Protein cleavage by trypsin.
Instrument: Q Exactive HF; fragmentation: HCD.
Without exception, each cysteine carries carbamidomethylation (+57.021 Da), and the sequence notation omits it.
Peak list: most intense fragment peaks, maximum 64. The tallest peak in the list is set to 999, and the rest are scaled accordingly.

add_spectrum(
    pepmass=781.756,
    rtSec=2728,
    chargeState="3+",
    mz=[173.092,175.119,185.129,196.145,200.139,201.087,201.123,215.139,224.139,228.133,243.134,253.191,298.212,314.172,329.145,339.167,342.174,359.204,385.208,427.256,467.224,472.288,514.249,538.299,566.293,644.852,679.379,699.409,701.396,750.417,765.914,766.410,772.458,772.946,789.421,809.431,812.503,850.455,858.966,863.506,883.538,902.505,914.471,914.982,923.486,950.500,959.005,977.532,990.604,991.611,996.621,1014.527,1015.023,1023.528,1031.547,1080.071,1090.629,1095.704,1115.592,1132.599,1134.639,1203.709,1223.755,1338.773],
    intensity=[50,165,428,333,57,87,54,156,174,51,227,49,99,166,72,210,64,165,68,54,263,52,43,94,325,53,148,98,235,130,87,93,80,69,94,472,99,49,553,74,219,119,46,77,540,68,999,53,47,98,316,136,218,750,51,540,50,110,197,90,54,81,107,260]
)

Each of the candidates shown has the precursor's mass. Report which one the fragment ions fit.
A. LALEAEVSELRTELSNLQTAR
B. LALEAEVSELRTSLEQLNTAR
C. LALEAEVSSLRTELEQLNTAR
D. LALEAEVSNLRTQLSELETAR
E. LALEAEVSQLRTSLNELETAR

LALEAEVSELRTELSNLQTAR (A). Matched ions (b and y): 18 for A, 16 for B, 12 for C, 12 for D and 12 for E.

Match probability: 99%
Fragment matches:
173.092 → int(TA)
175.119 → y1
185.129 → b2
200.139 → int(NL-CO)
201.087 → int(EA)
201.123 → int(LS)
215.139 → int(LE-CO)
228.133 → int(NL)
243.134 → int(LE)
298.212 → b3
314.172 → int(ALE)
385.208 → int(ALEA)
427.256 → b4
644.852 → y11 2+
701.396 → y12 2+
765.914 → y13 2+
766.410 → y13 2+ iso1
789.421 → y7
809.431 → y14 2+
850.455 → y15-NH3 2+
858.966 → y15 2+
902.505 → y8
923.486 → y16 2+
950.500 → y17-NH3 2+
959.005 → y17 2+
1014.527 → y9-NH3
1023.528 → y18 2+
1031.547 → y9
1080.071 → y19 2+
1115.592 → y20 2+
1132.599 → y10